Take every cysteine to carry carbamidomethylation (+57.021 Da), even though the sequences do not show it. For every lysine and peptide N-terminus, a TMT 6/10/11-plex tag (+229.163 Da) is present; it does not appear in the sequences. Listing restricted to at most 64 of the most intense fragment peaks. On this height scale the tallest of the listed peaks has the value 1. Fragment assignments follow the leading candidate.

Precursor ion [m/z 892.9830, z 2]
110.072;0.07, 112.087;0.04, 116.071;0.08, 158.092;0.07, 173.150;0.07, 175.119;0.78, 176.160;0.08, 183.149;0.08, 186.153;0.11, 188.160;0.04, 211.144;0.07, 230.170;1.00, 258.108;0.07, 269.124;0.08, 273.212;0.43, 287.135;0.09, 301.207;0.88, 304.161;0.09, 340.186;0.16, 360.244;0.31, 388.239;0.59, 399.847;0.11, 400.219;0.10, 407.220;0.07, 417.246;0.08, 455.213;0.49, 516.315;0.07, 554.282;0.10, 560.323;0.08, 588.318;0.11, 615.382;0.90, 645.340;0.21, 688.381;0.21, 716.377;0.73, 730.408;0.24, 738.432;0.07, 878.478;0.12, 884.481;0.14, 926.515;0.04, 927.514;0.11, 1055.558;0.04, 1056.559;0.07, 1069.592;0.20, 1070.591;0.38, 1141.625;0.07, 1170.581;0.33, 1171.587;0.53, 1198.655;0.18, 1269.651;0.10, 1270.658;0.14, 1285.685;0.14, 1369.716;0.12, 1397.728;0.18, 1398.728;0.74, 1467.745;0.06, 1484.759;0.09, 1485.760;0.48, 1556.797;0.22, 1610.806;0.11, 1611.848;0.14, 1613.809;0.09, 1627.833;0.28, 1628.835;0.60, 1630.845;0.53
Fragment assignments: 175.119: y1 +R, 304.161: y2 +E, 417.246: y3 +I, 516.315: y4 +V, 615.382: y5 +V, 730.408: y6 +D, 1069.592: y9 +PLE, 1397.728: y13, 1484.759: y14 +S, 301.207: b1 +A, 388.239: b2 +S, 588.318: b4 +P(ox)S, 645.340: b5 +G, 716.377: b6 +A, 926.515: b8 +PL, 1055.558: b9 +E, 1170.581: b10 +D, 1269.651: b11 +V, 158.092: y1-NH3, 287.135: y2-NH3, 400.219: y3-NH3, 1467.745: y14-NH3, 273.212: a1, 360.244: a2, 560.323: a4, 688.381: a6, 183.149: internal PL-CO, 211.144: internal PL, 258.108: internal P(ox)SG, 340.186: internal PLE, 455.213: internal PLED, 554.282: internal PLEDV, 112.087: immonium R-NH3, 230.170: tag ion, 1270.658: b11 isotope
Interpretation: ASP(ox)SGAPLEDVVIER
Conf.: moderate, 75%

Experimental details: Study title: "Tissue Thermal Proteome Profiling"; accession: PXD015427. Species of origin: Rattus norvegicus. Digestion: trypsin. Fragmentation: HCD; instrument: Q Exactive.